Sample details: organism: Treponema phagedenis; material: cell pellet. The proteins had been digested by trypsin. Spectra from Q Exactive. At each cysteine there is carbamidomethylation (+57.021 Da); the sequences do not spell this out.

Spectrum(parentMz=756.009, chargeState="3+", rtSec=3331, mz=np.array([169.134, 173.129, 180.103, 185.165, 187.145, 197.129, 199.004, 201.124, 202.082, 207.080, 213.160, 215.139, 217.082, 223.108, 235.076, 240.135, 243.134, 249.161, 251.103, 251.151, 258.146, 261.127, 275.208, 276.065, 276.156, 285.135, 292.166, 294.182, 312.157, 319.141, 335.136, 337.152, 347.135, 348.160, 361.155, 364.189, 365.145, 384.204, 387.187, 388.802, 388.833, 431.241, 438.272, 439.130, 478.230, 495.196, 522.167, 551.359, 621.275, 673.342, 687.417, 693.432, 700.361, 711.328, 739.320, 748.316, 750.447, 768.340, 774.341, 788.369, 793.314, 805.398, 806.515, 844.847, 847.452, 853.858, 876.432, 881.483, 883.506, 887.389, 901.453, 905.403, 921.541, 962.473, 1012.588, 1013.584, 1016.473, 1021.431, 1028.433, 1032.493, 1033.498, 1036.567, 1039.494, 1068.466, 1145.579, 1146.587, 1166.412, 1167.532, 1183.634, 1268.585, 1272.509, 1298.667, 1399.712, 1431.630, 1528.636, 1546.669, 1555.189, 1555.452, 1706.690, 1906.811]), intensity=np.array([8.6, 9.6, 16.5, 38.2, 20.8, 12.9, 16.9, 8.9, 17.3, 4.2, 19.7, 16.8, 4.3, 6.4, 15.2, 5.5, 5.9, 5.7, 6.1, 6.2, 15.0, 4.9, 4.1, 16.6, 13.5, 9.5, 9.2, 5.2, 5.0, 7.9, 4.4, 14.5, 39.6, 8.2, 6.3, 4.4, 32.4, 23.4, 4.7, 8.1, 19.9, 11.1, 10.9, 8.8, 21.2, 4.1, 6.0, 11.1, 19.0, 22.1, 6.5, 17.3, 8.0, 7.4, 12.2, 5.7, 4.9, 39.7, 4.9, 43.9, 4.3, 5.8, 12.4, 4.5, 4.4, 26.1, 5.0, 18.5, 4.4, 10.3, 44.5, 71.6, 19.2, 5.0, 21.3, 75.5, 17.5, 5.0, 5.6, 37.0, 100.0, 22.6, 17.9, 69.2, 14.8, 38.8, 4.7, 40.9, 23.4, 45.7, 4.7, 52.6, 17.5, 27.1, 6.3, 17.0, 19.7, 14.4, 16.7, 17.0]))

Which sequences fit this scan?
{"VLM(ox)SLCDYTVYHFSEEEK": "99%"}

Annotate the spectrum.
y2 +EK = 276.16, y5 +SEE = 621.28, y6 +F = 768.34, y7 +H = 905.40, y8 +Y = 1068.47, y9 +V = 1167.53, y10 +T = 1268.59, y11 +Y = 1431.63, y12 +D = 1546.67, y13 +C = 1706.69, y13²⁺ = 853.86, y15 +SL = 1906.81, b2 +VL = 213.16, y2-H2O = 258.15, y3-H2O = 387.19, y7-H2O = 887.39, y12-H2O = 1528.64, y13-H2O²⁺ = 844.85, a2 = 185.17, internal LM(ox)S = 348.16, internal SLC = 361.16, internal YTV = 364.19, internal CDY = 439.13
Likely also present: ITDFDDLAAIYKK (2+), giving b2 = 215.14, y2 = 275.21, y3 = 438.27, y4 = 551.36, y6 = 693.43, y7 = 806.52, y8 = 921.54, y9 = 1036.57, y10 = 1183.63, y11 = 1298.67, y12 = 1399.71